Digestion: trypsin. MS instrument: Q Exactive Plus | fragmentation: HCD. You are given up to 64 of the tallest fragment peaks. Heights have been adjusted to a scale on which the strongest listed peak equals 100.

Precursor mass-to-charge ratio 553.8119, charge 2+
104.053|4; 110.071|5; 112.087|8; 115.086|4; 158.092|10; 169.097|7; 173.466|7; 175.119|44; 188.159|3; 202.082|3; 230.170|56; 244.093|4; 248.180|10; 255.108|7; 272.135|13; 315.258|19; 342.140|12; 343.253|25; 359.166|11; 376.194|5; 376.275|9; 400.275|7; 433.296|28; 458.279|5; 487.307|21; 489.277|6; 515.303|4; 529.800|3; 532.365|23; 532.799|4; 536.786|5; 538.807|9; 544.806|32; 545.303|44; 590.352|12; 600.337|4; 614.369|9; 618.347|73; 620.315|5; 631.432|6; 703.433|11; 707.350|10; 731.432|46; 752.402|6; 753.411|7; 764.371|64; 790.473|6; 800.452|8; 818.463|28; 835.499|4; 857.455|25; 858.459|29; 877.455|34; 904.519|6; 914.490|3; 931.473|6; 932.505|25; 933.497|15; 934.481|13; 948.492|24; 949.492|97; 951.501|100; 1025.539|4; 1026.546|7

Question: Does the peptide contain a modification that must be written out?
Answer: Yes. Reportable: a TMT 6/10/11-plex tag on the N-terminus.

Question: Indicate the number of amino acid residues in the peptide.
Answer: Number of residues: 8.

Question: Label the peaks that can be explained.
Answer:
mz,ion
175.119,y1 +R
376.194,y3 +SN
489.277,y4 +I
620.315,y5 +M
707.350,y6 +S
764.371,y7 +G
343.253,b1 +(tmt)-L
400.275,b2 +G
487.307,b3 +S
618.347,b4 +M
731.432,b5 +I
818.463,b6 +S
932.505,b7 +N
158.092,y1-NH3
272.135,y2-NH3
359.166,y3-NH3
600.337,b4-H2O
800.452,b6-H2O
914.490,b7-H2O
315.258,a1
590.352,a4
703.433,a5
790.473,a6
544.806,precursor-H2O++
545.303,precursor-NH3++
202.082,int SN
104.053,imm M
112.087,imm R-NH3
230.170,whole tag

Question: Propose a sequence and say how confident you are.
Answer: (tmt)-LGSMISNR - 0.99
Probable co-eluting peptide: (tmt)-EVGVAGDPAVVGK(tmt), charge 3, m/z 552.66; its peaks: y1 376.275, y2 433.296, b2 458.279, b3 515.303, y3 532.365, b4 614.369, y4 631.432, b7 857.455, b9 1025.539